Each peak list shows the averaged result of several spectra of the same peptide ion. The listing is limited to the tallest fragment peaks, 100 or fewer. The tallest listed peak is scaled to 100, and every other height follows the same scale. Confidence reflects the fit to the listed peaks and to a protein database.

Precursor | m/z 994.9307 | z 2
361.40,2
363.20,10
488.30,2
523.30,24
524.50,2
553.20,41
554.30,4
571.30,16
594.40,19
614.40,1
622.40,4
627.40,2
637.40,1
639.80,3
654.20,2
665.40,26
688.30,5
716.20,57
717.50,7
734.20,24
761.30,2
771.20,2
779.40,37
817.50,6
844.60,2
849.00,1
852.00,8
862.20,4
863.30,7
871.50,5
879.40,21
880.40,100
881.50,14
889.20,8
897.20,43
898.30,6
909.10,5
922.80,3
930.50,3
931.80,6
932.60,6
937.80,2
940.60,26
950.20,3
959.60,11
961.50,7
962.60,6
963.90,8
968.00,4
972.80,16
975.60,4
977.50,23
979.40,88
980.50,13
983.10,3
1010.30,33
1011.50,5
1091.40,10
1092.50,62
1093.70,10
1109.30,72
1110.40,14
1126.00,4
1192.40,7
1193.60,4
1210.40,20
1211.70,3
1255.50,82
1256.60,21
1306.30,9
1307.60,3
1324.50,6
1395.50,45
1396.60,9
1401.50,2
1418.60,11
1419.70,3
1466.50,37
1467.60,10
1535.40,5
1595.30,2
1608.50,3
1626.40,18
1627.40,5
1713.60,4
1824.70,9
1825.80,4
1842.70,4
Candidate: Q(pyro)DENTYYIVTNAAC(cam)SEK, probability 99%
Mods: cyclisation to pyroglutamate on Q1 and carbamidomethylation on C14; Chemical formula: C84H125N21O33S; Share of listed intensity explained: 83%; Bond coverage: 13 of 16; Residues the ladder does not order: Q1-E3, N4-T5
Fragment assignments: 363.20 is y3, 523.30 is y4, 594.40 is y5, 665.40 is y6, 779.40 is y7, 880.40 is y8, 979.40 is y9, 1092.50 is y10, 1255.50 is y11, 1418.60 is y12, 817.50 is y14(2+), 571.30 is b5, 734.20 is b6, 897.20 is b7, 1010.30 is b8, 1109.30 is b9, 1210.40 is b10, 1324.50 is b11, 1395.50 is b12, 1466.50 is b13, 1626.40 is b14, 1713.60 is b15, 1842.70 is b16, 761.30 is y7-18, 862.20 is y8-18, 863.30 is y8-17, 961.50 is y9-18, 553.20 is b5-18, 716.20 is b6-18, 879.40 is b7-18, 1091.40 is b9-18, 1192.40 is b10-18, 1306.30 is b11-18, 1307.60 is b11-17, 1608.50 is b14-18, 1824.70 is b16-18, 881.50 is y8 isotope, 898.30 is b7 isotope, 980.50 is y9 isotope, 1093.70 is y10 isotope, 1110.40 is b9 isotope, 1193.60 is b10-18 isotope, 1256.60 is y11 isotope, 1396.60 is b12 isotope, 1419.70 is y12 isotope, 1467.60 is b13 isotope, 1627.40 is b14 isotope

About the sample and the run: Source species: Schizosaccharomyces pombe. Tandem mass spectra were obtained by CID. Expect fragment mass errors of up to 0.5 m/z.